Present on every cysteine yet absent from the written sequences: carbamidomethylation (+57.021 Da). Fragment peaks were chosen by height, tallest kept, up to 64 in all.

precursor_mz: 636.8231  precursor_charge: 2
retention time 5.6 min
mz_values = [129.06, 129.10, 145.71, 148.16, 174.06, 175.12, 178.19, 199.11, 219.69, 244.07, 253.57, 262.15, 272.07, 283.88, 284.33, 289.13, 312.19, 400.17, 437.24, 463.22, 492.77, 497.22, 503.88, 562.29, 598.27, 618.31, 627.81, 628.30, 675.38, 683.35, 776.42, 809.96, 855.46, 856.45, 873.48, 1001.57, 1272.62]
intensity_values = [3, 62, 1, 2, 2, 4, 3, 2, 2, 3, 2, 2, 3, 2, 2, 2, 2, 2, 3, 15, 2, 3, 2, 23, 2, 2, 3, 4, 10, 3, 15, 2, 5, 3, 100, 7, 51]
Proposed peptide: [-17.0265]-QCKPTIVSNSR
Estimated probability: 99%
Competing matches: n/a
Elemental formula: C52H89N17O18S; Calculated mass: 1271.6292 Da; Matched intensity: 60%; Backbone bonds with an ion: 8 of 10; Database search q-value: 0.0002; Neutral mass: 1271.632 Da; Stretches of unproven order: Q1-C2, S8-N9
Peaks accounted for: y1 = 175.12 | y2 = 262.15 | y4 = 463.22 | y5 = 562.29 | y6 = 675.38 | y7 = 776.42 | y8 = 873.48 | y8 2+ = 437.24 | y9 = 1001.57 | b2 = 272.07 | b3 = 400.17 | b4 = 497.22 | b5 = 598.27 | y8-H2O = 855.46 | y8-NH3 = 856.45 | a2 = 244.07 | parent-H2O 2+ = 627.81 | parent-NH3 2+ = 628.30 | PT internal = 199.11 | CK internal = 289.13 | PTI internal = 312.19

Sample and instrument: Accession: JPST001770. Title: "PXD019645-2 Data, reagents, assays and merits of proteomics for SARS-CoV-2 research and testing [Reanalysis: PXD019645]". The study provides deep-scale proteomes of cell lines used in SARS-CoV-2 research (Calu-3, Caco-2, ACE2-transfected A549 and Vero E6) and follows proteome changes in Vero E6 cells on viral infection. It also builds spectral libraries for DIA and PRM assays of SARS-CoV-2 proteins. Cleavage enzyme: trypsin. Note that the instrument was Orbitrap Fusion Lumos.